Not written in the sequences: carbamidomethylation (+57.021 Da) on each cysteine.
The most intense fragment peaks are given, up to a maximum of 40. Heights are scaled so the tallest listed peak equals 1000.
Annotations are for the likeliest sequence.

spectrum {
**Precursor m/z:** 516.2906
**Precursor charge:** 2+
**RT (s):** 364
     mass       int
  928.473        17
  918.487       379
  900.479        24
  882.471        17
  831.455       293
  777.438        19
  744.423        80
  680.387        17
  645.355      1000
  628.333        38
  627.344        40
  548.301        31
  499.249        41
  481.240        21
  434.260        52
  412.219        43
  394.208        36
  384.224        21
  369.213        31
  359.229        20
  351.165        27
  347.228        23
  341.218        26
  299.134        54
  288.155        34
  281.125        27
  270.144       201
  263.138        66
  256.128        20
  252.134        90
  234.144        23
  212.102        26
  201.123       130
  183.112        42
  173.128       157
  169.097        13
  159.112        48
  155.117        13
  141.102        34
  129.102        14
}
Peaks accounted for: y2 +SK (234.14) | y3 +L (347.23) | y4 +S (434.26) | y5 +N (548.30) | y6 +P (645.36) | y7 +V (744.42) | y8 +S (831.46) | y9 +S (918.49) | b2 +IS (201.12) | b3 +S (288.16) | y1-H2O (129.10) | y6-H2O (627.34) | y6-NH3 (628.33) | y9-H2O (900.48) | b2-H2O (183.11) | b3-H2O (270.14) | b4-H2O (369.21) | a2 (173.13) | PN internal (212.10) | PNS-H2O internal (281.13) | PNS internal (299.13) | PNSL internal (412.22) | PNSLS internal (499.25)
Candidates, best first:
- ISSVPNSLSK 0.99
Modified residues: none
Elemental formula: C44H78N12O16
Mass error: +0.7 ppm
Neutral mass: 1030.567 Da
Residues whose order the peaks leave open: S9-K10

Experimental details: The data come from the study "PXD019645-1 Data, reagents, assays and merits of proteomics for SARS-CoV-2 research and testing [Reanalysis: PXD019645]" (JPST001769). Protease for the digest: trypsin. The mass spectrometer used for acquisition was Orbitrap Fusion Lumos.